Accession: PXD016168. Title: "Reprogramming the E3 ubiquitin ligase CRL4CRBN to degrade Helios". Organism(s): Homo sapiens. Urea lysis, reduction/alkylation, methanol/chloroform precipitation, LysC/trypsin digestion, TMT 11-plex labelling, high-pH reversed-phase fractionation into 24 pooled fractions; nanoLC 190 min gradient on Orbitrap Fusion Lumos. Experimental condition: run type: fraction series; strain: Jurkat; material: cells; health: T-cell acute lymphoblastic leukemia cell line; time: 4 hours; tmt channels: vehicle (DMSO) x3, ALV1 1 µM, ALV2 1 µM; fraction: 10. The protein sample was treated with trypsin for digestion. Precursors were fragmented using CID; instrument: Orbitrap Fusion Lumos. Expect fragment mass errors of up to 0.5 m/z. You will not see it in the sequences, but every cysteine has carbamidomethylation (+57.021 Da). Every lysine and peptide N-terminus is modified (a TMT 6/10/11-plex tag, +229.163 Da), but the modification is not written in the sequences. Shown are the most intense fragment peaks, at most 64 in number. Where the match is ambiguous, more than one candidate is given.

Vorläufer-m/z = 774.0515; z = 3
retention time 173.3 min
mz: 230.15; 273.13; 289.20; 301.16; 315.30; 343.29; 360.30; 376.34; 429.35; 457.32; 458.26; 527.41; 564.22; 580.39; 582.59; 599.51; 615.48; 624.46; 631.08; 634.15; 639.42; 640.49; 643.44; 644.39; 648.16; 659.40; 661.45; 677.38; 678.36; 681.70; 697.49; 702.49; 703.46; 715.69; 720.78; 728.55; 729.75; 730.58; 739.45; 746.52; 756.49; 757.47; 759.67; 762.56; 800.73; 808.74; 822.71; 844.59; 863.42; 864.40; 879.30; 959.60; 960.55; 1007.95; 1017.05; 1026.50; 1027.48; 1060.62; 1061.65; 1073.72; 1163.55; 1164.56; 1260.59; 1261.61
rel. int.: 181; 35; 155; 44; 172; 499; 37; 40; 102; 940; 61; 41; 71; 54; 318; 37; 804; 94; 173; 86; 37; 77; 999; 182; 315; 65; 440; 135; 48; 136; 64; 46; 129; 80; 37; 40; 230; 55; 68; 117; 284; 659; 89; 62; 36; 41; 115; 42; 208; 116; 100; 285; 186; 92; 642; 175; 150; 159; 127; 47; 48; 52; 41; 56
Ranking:
- PSILGFDTPHYWLCDNR - 0.99
Precursor error: +0.8 ppm
Explained intensity: 31%
Bonds covered: 13 of 16
Protein's organism: Homo sapiens
Residues whose order the peaks leave open: P1-I3, C14-D15
Identified fragments: 582.59 = y8++, 648.16 = b10++, 959.60 = b7, 729.75 = b11++ or y11-H2O++, 863.42 = y6, 960.55 = b7 13C, 1026.50 = y7, 631.08 = y9++, 1060.62 = b8, 289.20 = y2, 681.70 = y10++, 677.38 = y5, 1061.65 = b8 13C, 864.40 = y6 13C, 822.71 = b12++, 879.30 = b13++, 640.49 = b4, 564.22 = y4, 697.49 = b5, 678.36 = y5 13C, 1163.55 = y8, 1073.72 = b16++, 844.59 = b6, 1260.59 = y9, 527.41 = b3